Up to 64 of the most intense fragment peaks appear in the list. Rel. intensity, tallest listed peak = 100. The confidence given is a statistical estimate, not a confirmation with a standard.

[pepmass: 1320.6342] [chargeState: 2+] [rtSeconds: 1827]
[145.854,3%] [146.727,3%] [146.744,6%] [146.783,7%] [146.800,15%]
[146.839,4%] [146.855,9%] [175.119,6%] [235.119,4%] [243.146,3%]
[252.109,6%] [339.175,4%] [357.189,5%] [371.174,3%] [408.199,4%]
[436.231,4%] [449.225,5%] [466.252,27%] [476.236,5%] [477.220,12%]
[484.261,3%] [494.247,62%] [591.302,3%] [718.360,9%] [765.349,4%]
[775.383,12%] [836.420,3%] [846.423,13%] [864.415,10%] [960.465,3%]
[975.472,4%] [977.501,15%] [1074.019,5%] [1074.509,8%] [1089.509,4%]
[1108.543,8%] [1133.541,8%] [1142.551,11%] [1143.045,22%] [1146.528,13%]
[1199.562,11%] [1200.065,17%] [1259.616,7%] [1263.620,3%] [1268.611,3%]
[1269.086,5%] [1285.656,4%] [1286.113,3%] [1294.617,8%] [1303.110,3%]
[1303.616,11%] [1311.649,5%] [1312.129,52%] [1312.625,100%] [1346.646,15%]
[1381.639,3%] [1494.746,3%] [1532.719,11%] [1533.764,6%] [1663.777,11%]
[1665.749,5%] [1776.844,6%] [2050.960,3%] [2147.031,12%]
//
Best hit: NKNHPC[Propionamide]VIMWSLGNEAGPGQNFR - 0.90
Monoisotopic mass: 2639.2485 Da | Mass error: +2.0 ppm | Explained intensity: 84% | From protein: beta-galactosidase (Amuc_0824, B2UQC2) | Position in protein: 513-535 | Taxon: Akkermansia muciniphila | Observed mass: 2639.254 Da | Residues whose order the peaks leave open: P18-Q20, N21-F22
Peak labels:
mz,ion
175.119,y1
235.119,internal-HP
243.146,b2
252.109,internal-NH
339.175,b3-18
357.189,b3
371.174,internal-PC[Propionamide]V
436.231,y3
466.252,a4
476.236,b4-18
477.220,b4-17
484.261,internal-PC[Propionamide]VI
494.247,b4
591.302,b5
718.360,y6
765.349,b6
775.383,y7
836.420,a7
846.423,y8
864.415,b7
960.465,b8-17
975.472,y9
977.501,b8
1074.019,y19^2+
1089.509,y10
1108.543,b9
1133.541,y20-18^2+
1142.551,y20^2+
1143.045,y20^2+ M+1
1146.528,y11
1199.562,y21^2+
1200.065,y21^2+ M+1
1259.616,y12
1263.620,y22^2+
1294.617,b10
1312.129,prec-17^2+
1312.625,prec-17^2+ M+1
1346.646,y13
1381.639,b11
1494.746,b12
1532.719,y14
1533.764,b13-18
1663.777,y15
1776.844,y16
2147.031,y19

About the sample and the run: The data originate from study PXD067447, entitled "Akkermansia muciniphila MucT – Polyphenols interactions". The sample originates from Akkermansia muciniphila ATCC BAA-835. Sample conditions: strain: MucT (ATCC BAA-835); material: cells; medium: basal medium; treatment: vehicle control; time: 12 h. The proteins had been digested by trypsin. The instrument in this experiment was Orbitrap Exploris 480; ions were fragmented by HCD.